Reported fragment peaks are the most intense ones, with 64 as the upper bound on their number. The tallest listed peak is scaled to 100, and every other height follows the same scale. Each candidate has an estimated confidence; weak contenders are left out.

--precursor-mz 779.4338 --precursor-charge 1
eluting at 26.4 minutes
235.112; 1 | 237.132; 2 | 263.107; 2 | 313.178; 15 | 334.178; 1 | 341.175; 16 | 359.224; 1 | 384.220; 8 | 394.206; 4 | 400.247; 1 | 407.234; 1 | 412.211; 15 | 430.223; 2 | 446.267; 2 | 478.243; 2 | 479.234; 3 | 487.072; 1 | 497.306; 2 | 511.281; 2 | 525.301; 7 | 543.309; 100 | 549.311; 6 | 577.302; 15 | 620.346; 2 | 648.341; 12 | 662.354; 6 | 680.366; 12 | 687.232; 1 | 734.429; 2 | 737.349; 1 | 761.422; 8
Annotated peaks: internal HP at 235.112 | b2 at 237.132 | b3 at 334.178 | internal PSGV at 341.175 | y4 at 359.224 | internal PSGVA at 412.211 | b5 at 478.243 | y6-H2O at 525.301 | y6 at 543.309 | a6 at 549.311 | b6 at 577.302 | a7 at 620.346 | b7 at 648.341 | y7-H2O at 662.354 | y7 at 680.366 | parent-H2O at 761.422
Peptide: VHPSGVAL - very strong, 99%
Monoisotopic mass: 778.4337 Da
From protein: Ubiquitin-like protein ISG15 (ISG15, P05161)
Protein positions: 47-54
Observed mass: 778.427 Da
Order taken from the database: none

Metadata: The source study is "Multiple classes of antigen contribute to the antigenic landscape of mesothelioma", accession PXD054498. The biological material was derived from Homo sapiens. The sample: material: pleural effusion cells; clinical group: epithelioid malignant pleural mesothelioma; extract: HLA class I peptides (W6/32 immunoprecipitation). The peptides were not produced by a protease digestion step. Mass spectrometer: Bruker Daltonics timsTOF series.